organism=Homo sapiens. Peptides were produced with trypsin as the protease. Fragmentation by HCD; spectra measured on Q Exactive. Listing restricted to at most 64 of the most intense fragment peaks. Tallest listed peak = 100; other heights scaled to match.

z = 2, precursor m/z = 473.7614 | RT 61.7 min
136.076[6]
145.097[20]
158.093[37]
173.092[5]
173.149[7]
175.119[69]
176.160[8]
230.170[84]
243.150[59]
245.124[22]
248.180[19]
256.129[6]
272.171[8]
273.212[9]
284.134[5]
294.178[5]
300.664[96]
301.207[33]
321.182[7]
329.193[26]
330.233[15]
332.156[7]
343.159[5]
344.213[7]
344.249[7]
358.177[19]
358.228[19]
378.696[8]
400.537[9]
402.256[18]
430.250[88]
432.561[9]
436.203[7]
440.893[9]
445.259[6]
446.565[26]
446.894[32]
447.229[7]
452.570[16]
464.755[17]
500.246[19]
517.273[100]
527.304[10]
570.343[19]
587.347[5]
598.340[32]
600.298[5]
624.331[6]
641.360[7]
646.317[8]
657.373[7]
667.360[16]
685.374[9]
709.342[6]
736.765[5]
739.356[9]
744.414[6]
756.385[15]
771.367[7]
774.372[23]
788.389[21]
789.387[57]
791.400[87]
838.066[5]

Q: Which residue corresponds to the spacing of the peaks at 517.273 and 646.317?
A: Spacing 129.044 -> glutamate (E), residue mass 129.043.

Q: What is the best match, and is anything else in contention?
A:
1. [TMT6plex]-AEPASSR - fairly high

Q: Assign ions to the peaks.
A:
m/z 517.273: y5
m/z 430.250: b2
m/z 230.170: cleaved tag
m/z 175.119: y1
m/z 158.093: y1-NH3
m/z 301.207: b1
m/z 598.340: b4
m/z 245.124: y2-NH3
m/z 500.246: y5-NH3
m/z 570.343: a4
m/z 402.256: a2
m/z 464.755: precursor-H2O^2
m/z 667.360: b5-H2O
m/z 527.304: b3
m/z 273.212: a1
m/z 685.374: b5
m/z 646.317: y6
m/z 332.156: y3-NH3
m/z 657.373: a5
m/z 256.129: internal PAS
m/z 343.159: internal PASS